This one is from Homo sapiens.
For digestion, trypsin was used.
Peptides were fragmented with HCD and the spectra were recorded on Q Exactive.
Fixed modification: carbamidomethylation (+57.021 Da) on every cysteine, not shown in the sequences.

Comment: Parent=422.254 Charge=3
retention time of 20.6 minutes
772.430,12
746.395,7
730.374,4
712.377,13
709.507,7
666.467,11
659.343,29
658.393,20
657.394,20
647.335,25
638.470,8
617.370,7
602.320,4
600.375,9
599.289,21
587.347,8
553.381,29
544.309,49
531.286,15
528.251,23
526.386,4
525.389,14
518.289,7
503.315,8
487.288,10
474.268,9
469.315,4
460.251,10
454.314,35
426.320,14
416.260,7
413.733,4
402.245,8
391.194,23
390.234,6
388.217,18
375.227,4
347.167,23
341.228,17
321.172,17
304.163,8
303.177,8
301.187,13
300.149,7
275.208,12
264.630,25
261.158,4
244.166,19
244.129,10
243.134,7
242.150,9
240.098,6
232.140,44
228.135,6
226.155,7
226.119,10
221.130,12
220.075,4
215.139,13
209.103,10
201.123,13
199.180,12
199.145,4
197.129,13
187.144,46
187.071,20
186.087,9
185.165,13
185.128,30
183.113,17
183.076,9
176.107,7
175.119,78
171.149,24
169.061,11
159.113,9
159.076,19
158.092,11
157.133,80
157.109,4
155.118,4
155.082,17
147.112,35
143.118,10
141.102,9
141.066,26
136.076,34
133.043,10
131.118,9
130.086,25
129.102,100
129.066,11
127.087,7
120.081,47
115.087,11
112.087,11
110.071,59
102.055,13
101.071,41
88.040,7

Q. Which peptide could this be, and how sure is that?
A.
1. RALIVLAHSER 99%

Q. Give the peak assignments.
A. 102.055 = immonium E | 110.071 = immonium H | 112.087 = immonium R-NH3 | 157.109 = y1-H2O | 158.092 = y1-NH3 | 175.119 = y1 | 264.630 = y4(2+) | 300.149 = y5(2+) | 304.163 = y2 | 341.228 = b3 | 391.194 = y3 | 426.320 = a4 | 454.314 = b4 | 525.389 = a5 | 528.251 = y4 | 553.381 = b5 | 599.289 = y5 | 638.470 = a6 | 666.467 = b6 | 712.377 = y6

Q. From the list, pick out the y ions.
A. y1, y2, y3, y4, y5 and y6.

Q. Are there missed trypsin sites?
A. After R1; 1 in total.

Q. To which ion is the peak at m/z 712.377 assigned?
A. m/z 712.377, ion y6, the last 6 residues (LAHSER), charge 1+.